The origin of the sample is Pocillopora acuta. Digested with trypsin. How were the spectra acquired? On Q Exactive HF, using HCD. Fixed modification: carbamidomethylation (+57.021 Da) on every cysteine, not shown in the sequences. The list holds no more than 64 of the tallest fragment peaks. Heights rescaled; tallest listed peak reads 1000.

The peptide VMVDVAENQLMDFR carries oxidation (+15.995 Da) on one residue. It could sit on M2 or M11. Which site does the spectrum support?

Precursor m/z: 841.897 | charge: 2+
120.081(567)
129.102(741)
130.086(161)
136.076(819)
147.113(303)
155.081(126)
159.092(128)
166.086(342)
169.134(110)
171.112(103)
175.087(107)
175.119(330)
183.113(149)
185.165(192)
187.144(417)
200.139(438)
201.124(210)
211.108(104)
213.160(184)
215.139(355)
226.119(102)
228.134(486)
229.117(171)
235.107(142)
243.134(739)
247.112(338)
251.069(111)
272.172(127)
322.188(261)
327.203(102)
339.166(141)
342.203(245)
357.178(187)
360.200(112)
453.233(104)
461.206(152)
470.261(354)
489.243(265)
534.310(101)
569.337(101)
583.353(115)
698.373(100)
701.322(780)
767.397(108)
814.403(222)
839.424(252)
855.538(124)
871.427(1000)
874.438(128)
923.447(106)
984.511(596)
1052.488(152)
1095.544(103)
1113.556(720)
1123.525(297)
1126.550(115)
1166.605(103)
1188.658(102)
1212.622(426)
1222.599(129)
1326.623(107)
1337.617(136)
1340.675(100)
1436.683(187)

Assigned site M2: VM[Oxidation]VDVAENQLMDFR. Placement on M2 fits b2 at 247.112, y9 at 1123.525 and y12 at 1436.683; placement on M11 does not.

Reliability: 99%
Peak annotations: 120.081 is immonium F | 175.119 is y1 | 183.113 is b2-CH4SO | 247.112 is b2 | 322.188 is y2 | 461.206 is b4 | 923.447 is y7 | 1052.488 is y8 | 1123.525 is y9 | 1222.599 is y10 | 1337.617 is y11 | 1436.683 is y12